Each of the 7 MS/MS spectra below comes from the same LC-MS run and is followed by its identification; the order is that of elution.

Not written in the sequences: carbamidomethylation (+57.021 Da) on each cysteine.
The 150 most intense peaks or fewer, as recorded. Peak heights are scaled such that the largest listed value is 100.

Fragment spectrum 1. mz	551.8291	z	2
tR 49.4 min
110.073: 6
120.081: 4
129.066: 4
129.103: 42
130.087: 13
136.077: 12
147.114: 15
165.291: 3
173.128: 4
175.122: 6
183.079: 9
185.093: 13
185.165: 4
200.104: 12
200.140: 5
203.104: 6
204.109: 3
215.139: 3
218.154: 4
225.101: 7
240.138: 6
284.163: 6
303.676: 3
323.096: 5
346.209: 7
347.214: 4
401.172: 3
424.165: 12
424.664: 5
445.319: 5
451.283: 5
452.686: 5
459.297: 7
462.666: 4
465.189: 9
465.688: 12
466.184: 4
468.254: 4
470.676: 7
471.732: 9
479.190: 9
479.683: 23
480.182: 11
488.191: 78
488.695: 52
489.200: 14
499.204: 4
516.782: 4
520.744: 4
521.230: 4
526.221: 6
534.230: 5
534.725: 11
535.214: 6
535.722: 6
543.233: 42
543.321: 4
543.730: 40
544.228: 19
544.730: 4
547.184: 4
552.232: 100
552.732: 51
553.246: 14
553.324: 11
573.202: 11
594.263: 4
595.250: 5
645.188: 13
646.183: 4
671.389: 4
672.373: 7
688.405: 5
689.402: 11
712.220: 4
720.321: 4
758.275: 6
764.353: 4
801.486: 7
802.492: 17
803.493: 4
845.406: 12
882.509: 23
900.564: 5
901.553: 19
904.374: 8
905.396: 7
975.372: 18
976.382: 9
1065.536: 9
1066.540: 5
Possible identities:
- TTVIQDGIKK (probable, 90%)
Bonds covered: 6 of 9
Stretches of unproven order: G7-K9
Marked peaks: 129.103 is y1-H2O; 147.114 is y1; 130.087 is y1-NH3; 185.093 is b2-H2O; 801.486 is y7; 284.163 is b3-H2O; 203.104 is b2; 445.319 is y4; 688.405 is y6; 900.564 is y8; 543.321 is b5; 671.389 is y6-NH3

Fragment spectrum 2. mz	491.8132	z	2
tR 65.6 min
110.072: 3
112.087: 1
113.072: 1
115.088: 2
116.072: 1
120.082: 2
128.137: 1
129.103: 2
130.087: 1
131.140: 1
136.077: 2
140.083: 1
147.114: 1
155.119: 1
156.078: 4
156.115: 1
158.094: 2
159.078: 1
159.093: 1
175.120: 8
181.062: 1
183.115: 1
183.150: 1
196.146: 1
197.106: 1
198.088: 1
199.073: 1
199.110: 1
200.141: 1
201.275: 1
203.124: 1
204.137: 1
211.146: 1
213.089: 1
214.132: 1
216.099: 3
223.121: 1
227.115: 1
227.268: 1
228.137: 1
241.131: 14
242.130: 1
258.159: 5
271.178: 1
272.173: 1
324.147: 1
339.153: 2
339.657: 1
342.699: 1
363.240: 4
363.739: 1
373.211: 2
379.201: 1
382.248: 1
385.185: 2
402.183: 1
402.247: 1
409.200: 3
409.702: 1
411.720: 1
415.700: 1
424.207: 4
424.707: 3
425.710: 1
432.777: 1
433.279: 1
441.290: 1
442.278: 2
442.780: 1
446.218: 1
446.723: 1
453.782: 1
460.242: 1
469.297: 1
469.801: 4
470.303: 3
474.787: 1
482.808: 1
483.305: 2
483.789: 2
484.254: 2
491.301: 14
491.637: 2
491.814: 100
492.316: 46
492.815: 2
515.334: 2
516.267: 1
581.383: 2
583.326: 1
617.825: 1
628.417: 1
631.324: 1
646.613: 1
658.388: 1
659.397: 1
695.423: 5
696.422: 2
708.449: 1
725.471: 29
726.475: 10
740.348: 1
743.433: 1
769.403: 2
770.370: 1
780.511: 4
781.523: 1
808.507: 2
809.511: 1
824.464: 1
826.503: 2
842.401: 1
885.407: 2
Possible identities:
- TRPLLNIR (secure, 99%)
Bonds covered: 7 of 7
Stretches of unproven order: none
Marked peaks: 491.814 is precursor++; 492.316 is precursor++ isotope; 725.471 is y6; 241.131 is b2-NH3; 726.475 is y6 isotope; 175.120 is y1; 695.423 is b6; 258.159 is b2; 363.240 is y6++; 780.511 is a7; 492.815 is precursor++ 2nd isotope; 696.422 is b6 isotope; 808.507 is b7; 581.383 is b5; 515.334 is y4; 483.305 is precursor-NH3++; 158.094 is y1-NH3; 628.417 is y5; 363.739 is y6++ isotope; 708.449 is y6-NH3; 482.808 is precursor-H2O++; 402.247 is y3; 183.150 is int(PL-CO); 211.146 is int(PL); 112.087 is imm. R-NH3; 432.777 is y7-NH3++; 271.178 is y2-NH3; 441.290 is y7++; 809.511 is b7 isotope; 228.137 is int(LN); 200.141 is int(LN-CO); 433.279 is y7-NH3++ isotope

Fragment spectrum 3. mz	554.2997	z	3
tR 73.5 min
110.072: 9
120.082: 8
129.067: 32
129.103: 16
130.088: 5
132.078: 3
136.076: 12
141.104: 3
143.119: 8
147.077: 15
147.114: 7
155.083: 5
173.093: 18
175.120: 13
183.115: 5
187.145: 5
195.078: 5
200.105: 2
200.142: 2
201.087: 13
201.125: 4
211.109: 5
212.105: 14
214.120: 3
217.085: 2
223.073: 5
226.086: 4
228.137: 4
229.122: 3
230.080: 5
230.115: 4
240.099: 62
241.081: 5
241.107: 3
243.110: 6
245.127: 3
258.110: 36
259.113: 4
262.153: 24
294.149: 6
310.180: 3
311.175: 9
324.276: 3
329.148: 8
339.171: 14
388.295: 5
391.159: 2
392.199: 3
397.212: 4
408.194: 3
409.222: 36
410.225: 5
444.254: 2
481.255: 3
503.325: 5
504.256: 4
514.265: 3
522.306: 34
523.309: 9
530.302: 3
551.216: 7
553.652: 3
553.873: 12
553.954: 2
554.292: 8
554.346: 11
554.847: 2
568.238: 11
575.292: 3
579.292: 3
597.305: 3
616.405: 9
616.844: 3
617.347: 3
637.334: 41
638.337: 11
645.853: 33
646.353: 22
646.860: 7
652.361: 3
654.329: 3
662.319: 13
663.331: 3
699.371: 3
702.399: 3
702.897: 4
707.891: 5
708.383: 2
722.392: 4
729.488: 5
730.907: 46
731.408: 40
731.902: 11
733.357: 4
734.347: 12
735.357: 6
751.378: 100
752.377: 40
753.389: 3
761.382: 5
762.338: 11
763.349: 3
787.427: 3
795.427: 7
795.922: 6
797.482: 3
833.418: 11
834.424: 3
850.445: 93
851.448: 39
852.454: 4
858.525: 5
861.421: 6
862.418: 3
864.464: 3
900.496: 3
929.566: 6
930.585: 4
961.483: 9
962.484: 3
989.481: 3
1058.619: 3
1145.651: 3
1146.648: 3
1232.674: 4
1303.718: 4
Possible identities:
- AEGIPRIYVSANSGAR (secure, 99%)
Bonds covered: 9 of 15
Stretches of unproven order: P5-Y8, N12-A15
Marked peaks: 240.099 is b3-H2O; 730.907 is y14++; 637.334 is y12-NH3++; 731.408 is y14++ isotope; 258.110 is b3; 645.853 is y12++; 646.353 is y12++ isotope; 173.093 is a2; 175.120 is y1; 662.319 is y7; 201.087 is b2; 136.076 is imm. Y; 646.860 is y12++ 2nd isotope; 795.427 is y15++; 795.922 is y15++ isotope; 397.212 is int(EGIP); 504.256 is y5; 230.115 is a3; 259.113 is b3 isotope; 722.392 is y14-NH3++; 702.897 is y13++ isotope; 699.371 is b14-H2O++; 575.292 is y6; 900.496 is b8; 702.399 is y13++
Probably mixed in: EQVNDLFSR/2 at m/z 554.28, with 262.153 is y2; 409.222 is y3; 522.306 is y4; 751.378 is y6; 850.445 is y7

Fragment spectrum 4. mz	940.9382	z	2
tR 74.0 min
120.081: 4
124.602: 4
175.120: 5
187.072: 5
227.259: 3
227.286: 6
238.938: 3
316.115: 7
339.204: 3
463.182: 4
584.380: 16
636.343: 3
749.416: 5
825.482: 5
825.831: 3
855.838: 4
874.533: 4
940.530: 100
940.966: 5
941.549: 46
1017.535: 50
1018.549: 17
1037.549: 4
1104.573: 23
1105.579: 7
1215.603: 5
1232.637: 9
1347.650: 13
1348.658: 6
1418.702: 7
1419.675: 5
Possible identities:
- ADEFADQSPGNLSSSSLR (secure, 99%)
Bonds covered: 10 of 17
Stretches of unproven order: A1-D2, P9-N11, S13-L17
Marked peaks: 1017.535 is y10; 1104.573 is y11; 1347.650 is y13; 1232.637 is y12; 1105.579 is y11 isotope; 1418.702 is y14; 316.115 is b3; 1348.658 is y13 isotope; 175.120 is y1; 749.416 is y7; 1215.603 is y12-NH3; 187.072 is b2; 120.081 is imm. F; 463.182 is b4; 636.343 is y6

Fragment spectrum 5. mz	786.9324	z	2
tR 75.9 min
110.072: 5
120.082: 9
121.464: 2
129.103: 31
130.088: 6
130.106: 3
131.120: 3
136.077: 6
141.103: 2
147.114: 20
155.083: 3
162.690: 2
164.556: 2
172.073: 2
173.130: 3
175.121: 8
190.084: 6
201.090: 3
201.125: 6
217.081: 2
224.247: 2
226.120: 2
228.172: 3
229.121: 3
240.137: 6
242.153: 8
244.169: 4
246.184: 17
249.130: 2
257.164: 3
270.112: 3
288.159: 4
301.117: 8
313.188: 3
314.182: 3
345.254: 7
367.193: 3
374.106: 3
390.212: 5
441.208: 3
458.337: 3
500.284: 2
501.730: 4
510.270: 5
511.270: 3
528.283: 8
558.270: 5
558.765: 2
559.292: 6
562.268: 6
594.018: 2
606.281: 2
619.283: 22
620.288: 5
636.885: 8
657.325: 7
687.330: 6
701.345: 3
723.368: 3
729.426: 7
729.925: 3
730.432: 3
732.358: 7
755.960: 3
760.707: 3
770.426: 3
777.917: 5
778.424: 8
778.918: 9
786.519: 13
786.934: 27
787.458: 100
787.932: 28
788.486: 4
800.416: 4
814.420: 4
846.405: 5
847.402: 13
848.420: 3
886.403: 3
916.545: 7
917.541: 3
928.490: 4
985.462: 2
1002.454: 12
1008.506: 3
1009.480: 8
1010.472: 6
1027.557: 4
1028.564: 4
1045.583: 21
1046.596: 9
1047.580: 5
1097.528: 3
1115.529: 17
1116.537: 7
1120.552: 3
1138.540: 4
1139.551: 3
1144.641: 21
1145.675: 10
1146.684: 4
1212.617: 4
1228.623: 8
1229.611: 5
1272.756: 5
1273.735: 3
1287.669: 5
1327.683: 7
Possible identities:
- DGQKVEESELLVVK (secure, 99%)
Bonds covered: 10 of 13
Stretches of unproven order: G2-Q3, E7-E9
Marked peaks: 129.103 is y1-H2O; 786.934 is precursor++; 1144.641 is y10; 1045.583 is y9; 147.114 is y1; 246.184 is y2; 1115.529 is b10; 1002.454 is b9; 778.424 is precursor-NH3++; 636.885 is y11++; 1228.623 is b11; 528.283 is b5; 301.117 is b3; 729.426 is y13++; 1327.683 is b12; 916.545 is y8; 657.325 is b6; 345.254 is y3; 1116.537 is b10 isotope; 130.088 is y1-NH3; 201.125 is int(VE-CO); 558.270 is b10++; 1272.756 is y11; 777.917 is precursor-H2O++; 510.270 is b5-H2O; 1027.557 is y9-H2O; 1028.564 is y9-H2O isotope; 501.730 is b9++; 1097.528 is b10-H2O; 130.106 is y1-H2O isotope; 229.121 is int(VE); 458.337 is y4; 257.164 is int(QK); 729.925 is y13++ isotope; 730.432 is y13++ 2nd isotope; 511.270 is b5-H2O isotope; 917.541 is y8 isotope; 228.172 is y2-H2O; 500.284 is a5

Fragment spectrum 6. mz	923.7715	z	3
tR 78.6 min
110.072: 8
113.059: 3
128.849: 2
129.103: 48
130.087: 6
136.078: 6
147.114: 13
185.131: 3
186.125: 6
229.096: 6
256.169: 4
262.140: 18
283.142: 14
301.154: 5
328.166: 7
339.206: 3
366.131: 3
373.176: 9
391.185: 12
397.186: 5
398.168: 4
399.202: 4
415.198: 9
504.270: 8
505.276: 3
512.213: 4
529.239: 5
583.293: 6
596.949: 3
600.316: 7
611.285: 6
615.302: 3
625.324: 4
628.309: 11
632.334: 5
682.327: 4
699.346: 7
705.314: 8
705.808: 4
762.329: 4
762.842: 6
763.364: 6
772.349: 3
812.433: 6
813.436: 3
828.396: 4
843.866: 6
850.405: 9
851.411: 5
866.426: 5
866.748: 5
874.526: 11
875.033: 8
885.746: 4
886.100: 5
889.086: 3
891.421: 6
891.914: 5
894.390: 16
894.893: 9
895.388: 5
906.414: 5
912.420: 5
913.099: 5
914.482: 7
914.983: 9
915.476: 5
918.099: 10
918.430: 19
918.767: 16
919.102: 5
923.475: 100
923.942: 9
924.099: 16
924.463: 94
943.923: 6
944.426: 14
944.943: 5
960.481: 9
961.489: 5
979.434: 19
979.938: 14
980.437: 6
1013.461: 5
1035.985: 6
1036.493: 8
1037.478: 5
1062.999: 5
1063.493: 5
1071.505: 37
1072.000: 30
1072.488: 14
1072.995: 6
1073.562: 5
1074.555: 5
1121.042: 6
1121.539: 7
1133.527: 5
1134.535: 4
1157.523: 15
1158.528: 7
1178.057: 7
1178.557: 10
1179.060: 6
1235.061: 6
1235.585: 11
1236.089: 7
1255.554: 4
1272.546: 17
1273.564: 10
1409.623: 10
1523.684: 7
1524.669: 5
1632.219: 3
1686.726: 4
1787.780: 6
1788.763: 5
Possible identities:
- DGKNNVAIAVTYNHDGSYSMQIEDK (secure, 99%)
Bonds covered: 22 of 24
Stretches of unproven order: D1-G2, G16-S17
Marked peaks: 129.103 is y1-H2O; 1071.505 is y19++; 1072.000 is y19++ isotope; 979.434 is y17++; 918.430 is precursor-NH3+++ isotope; 262.140 is y2; 1272.546 is y11; 918.767 is precursor-NH3+++ 2nd isotope; 894.390 is y15++; 1157.523 is y10; 979.938 is y17++ isotope; 283.142 is b3-H2O; 147.114 is y1; 391.185 is y3; 628.309 is b6; 1409.623 is y12; 918.099 is precursor-NH3+++; 1178.557 is y21++ isotope; 415.198 is b4; 373.176 is y3-H2O; 894.893 is y15++ isotope; 850.405 is y7; 504.270 is y4; 705.314 is y12++; 110.072 is imm. H; 1036.493 is y18++ isotope; 1121.539 is y20++ isotope; 328.166 is int(NNV); 600.316 is a6; 699.346 is b7; 1158.528 is y10 isotope; 1178.057 is y21++; 1121.042 is y20++; 843.866 is y14++; 1787.780 is y15; 1035.985 is y18++; 611.285 is b6-NH3; 763.364 is y6; 812.433 is b8; 130.087 is y1-NH3; 186.125 is int(GK); 1235.061 is y22++; 229.096 is int(NN); 980.437 is y17++ 2nd isotope; 136.078 is imm. Y; 943.923 is y16++; 1179.060 is y21++ 2nd isotope; 301.154 is b3; 866.426 is y23+++; 919.102 is precursor-NH3+++ 3rd isotope; 895.388 is y15++ 2nd isotope; 529.239 is b5; 1133.527 is b21++; 397.186 is b4-H2O; 1013.461 is y8; 632.334 is y5; 1062.999 is y19-NH3++; 851.411 is y7 isotope; 1063.493 is y19-NH3++ isotope; 762.329 is y13++; 399.202 is int(NNVA); 256.169 is int(AIA); 1686.726 is y14; 398.168 is b4-NH3; 512.213 is b5-NH3; 682.327 is b7-NH3; 615.302 is y5-NH3; 813.436 is b8 isotope; 505.276 is y4 isotope; 185.131 is int(AI)

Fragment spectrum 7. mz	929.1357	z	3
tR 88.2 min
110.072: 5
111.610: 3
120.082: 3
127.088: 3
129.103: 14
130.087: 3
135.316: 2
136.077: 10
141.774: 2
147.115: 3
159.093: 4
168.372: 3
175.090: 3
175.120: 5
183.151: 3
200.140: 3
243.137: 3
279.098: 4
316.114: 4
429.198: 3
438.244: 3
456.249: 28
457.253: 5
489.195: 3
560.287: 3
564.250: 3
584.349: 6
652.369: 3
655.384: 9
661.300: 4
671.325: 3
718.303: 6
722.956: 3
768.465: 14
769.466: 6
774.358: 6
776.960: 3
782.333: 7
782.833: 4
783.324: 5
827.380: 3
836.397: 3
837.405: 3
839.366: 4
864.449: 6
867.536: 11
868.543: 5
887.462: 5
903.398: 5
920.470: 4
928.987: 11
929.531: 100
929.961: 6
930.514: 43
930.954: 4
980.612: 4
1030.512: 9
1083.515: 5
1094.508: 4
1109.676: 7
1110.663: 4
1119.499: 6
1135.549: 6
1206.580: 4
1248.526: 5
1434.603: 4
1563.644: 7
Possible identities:
- AMDEMNGKEIEGEEIEIVLAKPPDK (secure, 99%)
Bonds covered: 12 of 24
Stretches of unproven order: A1-I10, G12-E13, P22-D24
Marked peaks: 456.249 is y4; 129.103 is y1-H2O; 768.465 is y7; 867.536 is y8; 655.384 is y6; 782.333 is b14++; 1109.676 is y10; 1563.644 is b14; 769.466 is y7 isotope; 584.349 is y5; 1119.499 is b10; 903.398 is b16++; 1248.526 is b11; 868.543 is y8 isotope; 457.253 is y4 isotope; 1434.603 is b13; 980.612 is y9; 782.833 is b14++ isotope; 200.140 is int(AK); 438.244 is y4-H2O; 175.090 is a2; 243.137 is int(EI); 147.115 is y1; 130.087 is y1-NH3

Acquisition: Species: Homo sapiens. Conditions of this sample: material: RNA pull-down eluate; treatment: bait: biotinylated sense HILPS RNA. Peptides were generated by digestion with trypsin. Note that the data were acquired on Q Exactive with HCD fragmentation.